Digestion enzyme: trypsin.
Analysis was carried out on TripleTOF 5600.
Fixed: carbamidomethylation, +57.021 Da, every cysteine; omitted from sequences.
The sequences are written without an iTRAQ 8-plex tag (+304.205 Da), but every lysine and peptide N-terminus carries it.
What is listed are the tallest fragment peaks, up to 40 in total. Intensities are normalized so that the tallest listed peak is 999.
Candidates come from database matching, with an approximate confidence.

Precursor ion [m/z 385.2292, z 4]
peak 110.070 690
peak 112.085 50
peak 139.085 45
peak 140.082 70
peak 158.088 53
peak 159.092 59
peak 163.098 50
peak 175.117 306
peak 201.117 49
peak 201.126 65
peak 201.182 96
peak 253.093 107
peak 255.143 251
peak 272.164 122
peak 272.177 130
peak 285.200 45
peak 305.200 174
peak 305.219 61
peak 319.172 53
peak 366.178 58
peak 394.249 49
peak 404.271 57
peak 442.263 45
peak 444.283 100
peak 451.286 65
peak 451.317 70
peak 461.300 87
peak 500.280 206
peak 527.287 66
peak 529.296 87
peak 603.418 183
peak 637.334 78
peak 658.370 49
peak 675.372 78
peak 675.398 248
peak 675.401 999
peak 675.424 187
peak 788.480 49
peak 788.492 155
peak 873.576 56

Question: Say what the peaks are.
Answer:
imm. H 110.070
imm. R-NH3 112.085
y1-NH3 158.088
y1 175.117
HD internal 253.093
y2-NH3 255.143
b2-NH3++ 272.177
y5++ 319.172
b5++ 451.286
y4 500.280
y5 637.334
b3-NH3 658.370
b3 675.401
b4 788.492

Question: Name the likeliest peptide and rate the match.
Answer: RVDIIHDLPR - 99%

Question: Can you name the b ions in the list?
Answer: b3, b4 and b5.

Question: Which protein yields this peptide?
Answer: Titin (TTN, A0ABI8A553), residues 20097 to 20106.